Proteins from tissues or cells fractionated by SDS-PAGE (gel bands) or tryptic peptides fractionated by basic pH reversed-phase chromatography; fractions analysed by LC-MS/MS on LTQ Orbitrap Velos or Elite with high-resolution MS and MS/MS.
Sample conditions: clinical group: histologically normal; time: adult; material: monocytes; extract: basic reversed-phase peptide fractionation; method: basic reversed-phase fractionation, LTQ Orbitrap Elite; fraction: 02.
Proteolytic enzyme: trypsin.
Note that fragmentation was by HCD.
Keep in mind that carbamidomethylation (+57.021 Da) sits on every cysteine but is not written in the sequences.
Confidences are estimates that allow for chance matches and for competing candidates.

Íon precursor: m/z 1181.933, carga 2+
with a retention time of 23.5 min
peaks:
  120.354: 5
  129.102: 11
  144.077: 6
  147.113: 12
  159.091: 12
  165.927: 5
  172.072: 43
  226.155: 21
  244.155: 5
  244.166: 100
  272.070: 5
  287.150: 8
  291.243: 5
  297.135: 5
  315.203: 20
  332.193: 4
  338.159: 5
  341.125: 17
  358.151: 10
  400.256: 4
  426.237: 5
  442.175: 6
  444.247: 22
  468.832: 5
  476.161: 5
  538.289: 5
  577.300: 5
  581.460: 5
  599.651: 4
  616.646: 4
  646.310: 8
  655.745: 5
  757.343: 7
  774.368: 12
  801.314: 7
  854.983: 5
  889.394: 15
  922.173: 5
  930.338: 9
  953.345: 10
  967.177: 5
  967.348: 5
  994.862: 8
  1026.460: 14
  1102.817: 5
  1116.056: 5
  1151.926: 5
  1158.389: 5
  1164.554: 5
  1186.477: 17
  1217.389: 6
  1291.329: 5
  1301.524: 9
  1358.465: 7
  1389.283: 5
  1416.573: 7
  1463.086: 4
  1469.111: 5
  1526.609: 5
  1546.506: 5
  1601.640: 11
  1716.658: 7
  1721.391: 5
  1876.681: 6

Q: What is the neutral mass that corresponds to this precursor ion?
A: 2361.851 Da; that is (m/z − 1.00728) times 2.

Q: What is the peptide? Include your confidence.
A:
#1 (carb)-QWECDGENDCHDQSDEAPK (confidence 0.99)

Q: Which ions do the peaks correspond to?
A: 147.113 y1 +K, 244.166 y2 +P, 315.203 y3 +A, 444.247 y4 +E, 646.310 y6 +SD, 774.368 y7 +Q, 889.394 y8 +D, 1026.460 y9 +H, 1186.477 y10 +C, 1301.524 y11 +D, 1601.640 y14 +GEN, 801.314 y14^2, 1716.658 y15 +D, 1876.681 y16 +C, 172.072 b1 +(carb)-Q, 358.151 b2 +W, 129.102 y1-H2O, 226.155 y2-H2O, 426.237 y4-H2O, 757.343 y7-NH3, 1526.609 y13-H2O, 930.338 y16-NH3^2, 994.862 y17-NH3^2, 341.125 b2-NH3, 144.077 a1, 476.161 internal WEC, 159.091 Imm-W